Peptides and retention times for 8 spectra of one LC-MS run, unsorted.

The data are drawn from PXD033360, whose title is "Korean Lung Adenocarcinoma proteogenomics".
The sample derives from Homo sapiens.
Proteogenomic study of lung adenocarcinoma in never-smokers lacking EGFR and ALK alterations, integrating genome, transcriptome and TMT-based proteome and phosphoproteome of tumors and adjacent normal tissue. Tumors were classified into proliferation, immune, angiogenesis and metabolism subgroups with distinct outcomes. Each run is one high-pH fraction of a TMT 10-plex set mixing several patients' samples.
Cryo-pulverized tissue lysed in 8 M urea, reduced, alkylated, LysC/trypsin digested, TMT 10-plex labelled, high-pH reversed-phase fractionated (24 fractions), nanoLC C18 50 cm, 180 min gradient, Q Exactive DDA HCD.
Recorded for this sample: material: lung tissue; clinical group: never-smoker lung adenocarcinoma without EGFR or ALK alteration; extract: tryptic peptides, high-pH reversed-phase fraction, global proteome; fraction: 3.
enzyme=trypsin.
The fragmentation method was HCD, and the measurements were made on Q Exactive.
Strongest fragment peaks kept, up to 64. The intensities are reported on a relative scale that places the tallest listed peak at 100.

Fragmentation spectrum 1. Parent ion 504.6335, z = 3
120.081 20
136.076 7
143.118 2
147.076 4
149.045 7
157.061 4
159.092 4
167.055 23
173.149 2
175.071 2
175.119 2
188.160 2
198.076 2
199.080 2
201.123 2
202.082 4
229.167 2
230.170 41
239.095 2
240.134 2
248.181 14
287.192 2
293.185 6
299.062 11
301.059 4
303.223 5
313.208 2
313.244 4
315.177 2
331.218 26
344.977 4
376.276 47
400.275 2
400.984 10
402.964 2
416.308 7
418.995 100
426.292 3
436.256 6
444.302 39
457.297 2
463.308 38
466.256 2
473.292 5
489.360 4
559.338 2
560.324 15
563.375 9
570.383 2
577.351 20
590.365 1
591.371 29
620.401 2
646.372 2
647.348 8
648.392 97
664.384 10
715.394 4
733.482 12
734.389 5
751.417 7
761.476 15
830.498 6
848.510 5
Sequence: [TMT6plex]-TLFGLSSNSK[TMT6plex] [confident]
Fragment assignments: b4 (648.392) | y1 (376.276) | tag ion (230.170) | b2 (444.302) | y2 (463.308) | b3 (591.371) | b1 (331.218) | y3 (577.351) | immonium F (120.081) | y3-NH3 (560.324) | b5 (761.476) | a5 (733.482) | y4 (664.384) | a3 (563.375) | y5 (751.417) | a2 (416.308) | b6-H2O (830.498) | b6 (848.510) | a1 (303.223) | y5-NH3 (734.389) | internal SS-H2O (157.061) | internal SN (202.082) | internal SS-CO (147.076) | b2-H2O (426.292) | internal LS (201.123) | a4 (620.401) | internal SS (175.071) | y3-H2O (559.338) | y4-H2O (646.372)
RT: 142.7 min

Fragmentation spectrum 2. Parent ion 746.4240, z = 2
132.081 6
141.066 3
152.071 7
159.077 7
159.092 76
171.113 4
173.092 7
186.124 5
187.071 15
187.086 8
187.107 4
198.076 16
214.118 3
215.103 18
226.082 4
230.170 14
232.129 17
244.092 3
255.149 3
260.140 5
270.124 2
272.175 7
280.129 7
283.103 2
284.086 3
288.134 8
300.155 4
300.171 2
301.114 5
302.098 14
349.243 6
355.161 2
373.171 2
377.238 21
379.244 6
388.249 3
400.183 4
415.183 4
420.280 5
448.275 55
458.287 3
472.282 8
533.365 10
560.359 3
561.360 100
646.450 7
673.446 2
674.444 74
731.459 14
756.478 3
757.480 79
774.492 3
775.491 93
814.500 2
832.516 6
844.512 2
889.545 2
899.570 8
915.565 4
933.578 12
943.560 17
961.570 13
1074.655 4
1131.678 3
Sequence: [TMT6plex]-FALITWIGENV [confident]
Fragment assignments: b3 (561.360) | b5 (775.491) | b5-H2O (757.480) | immonium W (159.092) | b4 (674.444) | b2 (448.275) | b1 (377.238) | y2-NH3 (215.103) | y2 (232.129) | b6-H2O (943.560) | internal GE (187.071) | tag ion (230.170) | b6 (961.570) | a6 (933.578) | a3 (533.365) | internal TW (288.134) | internal GE-CO (159.077) | a4 (646.450) | internal WI-CO (272.175) | a1 (349.243) | internal GEN (301.114) | internal TW-CO (260.140) | a2 (420.280) | y4-H2O (400.183) | b7 (1074.655) | internal IG (171.113) | internal EN-H2O (226.082) | internal IGE (300.155) | y2-H2O (214.118) | b8 (1131.678) | internal EN (244.092) | internal WI (300.171) | internal TW-H2O (270.124) | internal GEN-H2O (283.103)
RT: 180.7 min

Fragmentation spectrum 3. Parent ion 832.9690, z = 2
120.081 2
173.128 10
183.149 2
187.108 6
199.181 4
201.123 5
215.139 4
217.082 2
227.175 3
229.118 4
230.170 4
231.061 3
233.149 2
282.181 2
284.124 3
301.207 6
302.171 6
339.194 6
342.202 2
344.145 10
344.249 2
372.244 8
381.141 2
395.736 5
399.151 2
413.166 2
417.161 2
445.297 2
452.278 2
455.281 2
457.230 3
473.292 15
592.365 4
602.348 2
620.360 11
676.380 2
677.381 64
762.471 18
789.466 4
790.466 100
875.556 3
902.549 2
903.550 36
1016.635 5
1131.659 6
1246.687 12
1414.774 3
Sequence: [TMT6plex]-AATFGLILDDVSLT [confident]
Fragment assignments: b6 (790.466) | b5 (677.381) | b7 (903.550) | a6 (762.471) | b3 (473.292) | b10 (1246.687) | b4 (620.360) | internal SL-CO (173.128) | internal LDD (344.145) | b2 (372.244) | b9 (1131.659) | internal VS (187.108) | b1 (301.207) | y3-H2O (302.171) | b8 (1016.635) | internal SL (201.123) | tag ion (230.170) | y2-H2O (215.139) | internal LD (229.118) | a4 (592.365) | internal LI-CO (199.181) | internal LI (227.175) | internal DD (231.061) | a7 (875.556) | internal ILDD (457.230) | b12-H2O (1414.774) | b4-H2O (602.348) | y2 (233.149) | a2 (344.249) | internal ILD (342.202) | b3-H2O (455.281) | immonium F (120.081) | internal DDVS (417.161) | a3 (445.297)
RT: 180.2 min

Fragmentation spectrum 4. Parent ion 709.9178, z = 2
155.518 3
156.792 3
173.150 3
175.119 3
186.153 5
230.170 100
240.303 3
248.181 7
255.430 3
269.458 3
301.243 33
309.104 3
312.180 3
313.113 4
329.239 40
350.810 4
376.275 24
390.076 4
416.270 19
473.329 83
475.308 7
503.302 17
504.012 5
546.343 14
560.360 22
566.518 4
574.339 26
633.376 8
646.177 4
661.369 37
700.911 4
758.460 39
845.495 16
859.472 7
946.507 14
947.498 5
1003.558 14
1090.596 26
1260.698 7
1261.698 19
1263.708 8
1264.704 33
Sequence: [TMT6plex]-VSSASPTSPK[TMT6plex] [confident]
Fragment assignments: tag ion (230.170) | y2 (473.329) | b1 (329.239) | y5 (758.460) | b5 (661.369) | a1 (301.243) | b4 (574.339) | y9 (1090.596) | y1 (376.275) | y3 (560.360) | b2 (416.270) | b3 (503.302) | y6 (845.495) | a4 (546.343) | b8 (946.507) | y8 (1003.558) | a5 (633.376) | a3 (475.308) | b7 (859.472) | parent-H2O^2 (700.911)
RT: 88.2 min

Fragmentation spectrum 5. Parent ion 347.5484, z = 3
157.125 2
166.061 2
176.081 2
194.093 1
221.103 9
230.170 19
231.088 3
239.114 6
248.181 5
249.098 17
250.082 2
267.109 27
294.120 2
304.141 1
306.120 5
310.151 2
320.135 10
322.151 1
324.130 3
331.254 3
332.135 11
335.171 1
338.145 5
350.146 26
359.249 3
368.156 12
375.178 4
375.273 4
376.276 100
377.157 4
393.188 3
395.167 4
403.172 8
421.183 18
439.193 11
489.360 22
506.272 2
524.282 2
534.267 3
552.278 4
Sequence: EHTALLK[TMT6plex] [confident]
Fragment assignments: y1 (376.276) | b2 (267.109) | b3-H2O (350.146) | y2 (489.360) | tag ion (230.170) | b4-H2O (421.183) | b2-H2O (249.098) | b3 (368.156) | b4 (439.193) | a2 (239.114) | b5 (552.278) | y1-NH3 (359.249) | b5-H2O (534.267) | a5 (524.282) | internal HTA (310.151)
RT: 79.0 min

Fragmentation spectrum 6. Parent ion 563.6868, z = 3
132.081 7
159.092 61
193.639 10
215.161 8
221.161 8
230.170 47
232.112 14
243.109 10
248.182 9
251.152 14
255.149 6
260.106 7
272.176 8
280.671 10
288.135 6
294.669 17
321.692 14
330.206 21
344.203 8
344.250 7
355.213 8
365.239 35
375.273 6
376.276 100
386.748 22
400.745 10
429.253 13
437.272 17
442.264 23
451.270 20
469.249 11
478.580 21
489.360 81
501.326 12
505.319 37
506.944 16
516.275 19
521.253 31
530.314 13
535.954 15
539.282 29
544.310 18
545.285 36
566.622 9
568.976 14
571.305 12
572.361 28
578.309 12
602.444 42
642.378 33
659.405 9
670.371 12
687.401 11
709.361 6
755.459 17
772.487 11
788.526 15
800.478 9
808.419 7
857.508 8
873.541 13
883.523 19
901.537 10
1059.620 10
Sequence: [TMT6plex]-RDSVLTWLLK[TMT6plex] [confident]
Fragment assignments: y1 (376.276) | y2 (489.360) | immonium W (159.092) | tag ion (230.170) | y3 (602.444) | b6-H2O^2 (442.264) | b6^2 (451.270) | b6-H2O (883.523) | b7^2 (544.310) | b3^2 (294.669) | y4 (788.526) | b2^2 (251.152) | a6 (873.541) | b4-NH3 (670.371) | b3-NH3 (571.305) | a5 (772.487) | b4 (687.401) | b6 (901.537) | b5^2 (400.745) | b1^2 (193.639) | b5 (800.478) | a4 (659.405) | b4^2 (344.203) | internal TW (288.135)
RT: 163.1 min

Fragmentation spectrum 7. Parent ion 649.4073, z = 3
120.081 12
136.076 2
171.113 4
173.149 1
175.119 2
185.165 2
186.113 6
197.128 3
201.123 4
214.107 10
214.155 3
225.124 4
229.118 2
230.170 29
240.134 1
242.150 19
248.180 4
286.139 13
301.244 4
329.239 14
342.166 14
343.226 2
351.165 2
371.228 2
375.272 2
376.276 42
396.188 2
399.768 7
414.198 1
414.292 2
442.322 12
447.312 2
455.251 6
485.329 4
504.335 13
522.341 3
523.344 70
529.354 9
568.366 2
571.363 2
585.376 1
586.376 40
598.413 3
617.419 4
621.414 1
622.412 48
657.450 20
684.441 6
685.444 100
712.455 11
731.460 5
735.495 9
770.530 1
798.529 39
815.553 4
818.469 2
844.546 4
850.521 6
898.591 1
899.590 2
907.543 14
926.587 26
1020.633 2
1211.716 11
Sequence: [TMT6plex]-VISGVLQLGN[Deamidated]IVFK[TMT6plex] [confident]
Fragment assignments: b5 (685.444) | y2 (523.344) | y3 (622.412) | y1 (376.276) | b4 (586.376) | b6 (798.529) | tag ion (230.170) | b7 (926.587) | a5 (657.450) | internal LQ (242.150) | b1 (329.239) | y6 (907.543) | internal LGN[Deamidated] (286.139) | b2 (442.322) | immonium F (120.081) | b10 (1211.716) | b3 (529.354) | y4 (735.495) | y5 (850.521) | internal IS (201.123) | a1 (301.244) | internal LG (171.113) | internal LQ-CO (214.155) | y7 (1020.633) | internal N[Deamidated]I (229.118) | b4-H2O (568.366) | a7 M+1 (899.590) | a7 (898.591) | internal QLGN[Deamidated] (414.198) | a6 (770.530)
RT: 179.0 min

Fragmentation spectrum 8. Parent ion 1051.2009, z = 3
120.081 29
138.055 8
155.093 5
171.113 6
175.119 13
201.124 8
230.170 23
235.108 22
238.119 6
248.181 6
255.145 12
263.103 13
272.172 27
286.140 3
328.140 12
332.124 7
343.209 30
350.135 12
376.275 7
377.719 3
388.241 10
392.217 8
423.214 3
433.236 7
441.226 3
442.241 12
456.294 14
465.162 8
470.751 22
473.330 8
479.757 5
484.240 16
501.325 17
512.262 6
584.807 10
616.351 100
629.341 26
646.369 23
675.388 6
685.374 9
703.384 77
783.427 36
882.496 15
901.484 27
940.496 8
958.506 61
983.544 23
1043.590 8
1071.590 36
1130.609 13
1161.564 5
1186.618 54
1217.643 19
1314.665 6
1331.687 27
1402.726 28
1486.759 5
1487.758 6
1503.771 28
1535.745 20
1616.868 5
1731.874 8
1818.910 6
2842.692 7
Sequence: [TMT6plex]-TGLDSPTGIDFSDITANSFTVHW[Trp->Kynurenin]IAPR [probable]
Fragment assignments: b4 (616.351) | b5 (703.384) | b8 (958.506) | b10 (1186.618) | y6 (783.427) | b9 (1071.590) | y3 (343.209) | immonium F (120.081) | y12 (1402.726) | y13 (1503.771) | y11 (1331.687) | b7 (901.484) | y2 (272.172) | y5-NH3 (629.341) | y8 (983.544) | tag ion (230.170) | y5 (646.369) | internal FS (235.108) | b13 (1535.745) | y10 (1217.643) | b3 (501.325) | internal PTGID (484.240) | y7 (882.496) | y4 (456.294) | internal DF (263.103) | y1 (175.119) | y9 (1130.609) | internal DFS (350.135) | internal HW[Trp->Kynurenin] (328.140) | y2-NH3 (255.145) | b2 (388.241) | b5-H2O (685.374) | b8-H2O (940.496) | a3 (473.330) | internal DFSD (465.162) | y6^2 (392.217) | a9 (1043.590) | internal TV (201.124) | y15 (1731.874) | y7-NH3^2 (433.236) | internal DFS-H2O (332.124) | internal GL (171.113) | a5 (675.388) | y16 (1818.910) | internal HW[Trp->Kynurenin]IA (512.262) | y11-NH3 (1314.665) | y13-NH3 M+1 (1487.758) | y14 (1616.868) | y13-NH3 (1486.759) | internal GLD (286.140) | internal HW[Trp->Kynurenin]I (441.226)
RT: 169.9 min